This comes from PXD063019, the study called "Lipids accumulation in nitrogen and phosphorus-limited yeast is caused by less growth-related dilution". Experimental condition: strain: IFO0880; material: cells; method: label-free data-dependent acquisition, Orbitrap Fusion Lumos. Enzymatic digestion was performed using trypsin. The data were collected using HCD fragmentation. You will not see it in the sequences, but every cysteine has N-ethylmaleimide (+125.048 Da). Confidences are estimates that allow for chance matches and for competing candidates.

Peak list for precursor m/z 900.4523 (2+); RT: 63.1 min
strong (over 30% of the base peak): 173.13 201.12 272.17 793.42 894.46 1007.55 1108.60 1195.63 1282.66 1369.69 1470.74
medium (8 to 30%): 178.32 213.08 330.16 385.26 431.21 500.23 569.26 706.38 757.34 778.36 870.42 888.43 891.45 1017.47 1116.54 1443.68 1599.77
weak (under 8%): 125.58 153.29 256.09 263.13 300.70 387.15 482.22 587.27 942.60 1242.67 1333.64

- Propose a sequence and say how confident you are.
  - SIETSSSTITSSSFLPR	very high, 99%

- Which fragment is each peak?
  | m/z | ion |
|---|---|
| 894.46 | y8 |
| 1195.63 | y11 |
| 1007.55 | y9 |
| 1369.69 | y13 |
| 1282.66 | y12 |
| 1108.60 | y10 |
| 272.17 | y2 |
| 173.13 | a2 |
| 793.42 | y7 |
| 1470.74 | y14 |
| 201.12 | b2 |
| 706.38 | y6 |
| 330.16 | b3 |
| 500.23 | b5-18 |
| 385.26 | y3 |
| 1599.77 | y15 |
| 431.21 | b4 |
| 888.43 | b9-18 |
| 587.27 | b6-18 |

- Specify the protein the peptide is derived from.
  Uncharacterized protein (AAT19DRAFT_11822, A0A2S9ZVM2, Rhodotorula toruloides), residues 330 to 346; it is shared, with other genes numbering 1.

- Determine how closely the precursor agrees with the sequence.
  The theoretical m/z is 900.4547, which gives an error of -2.7 ppm.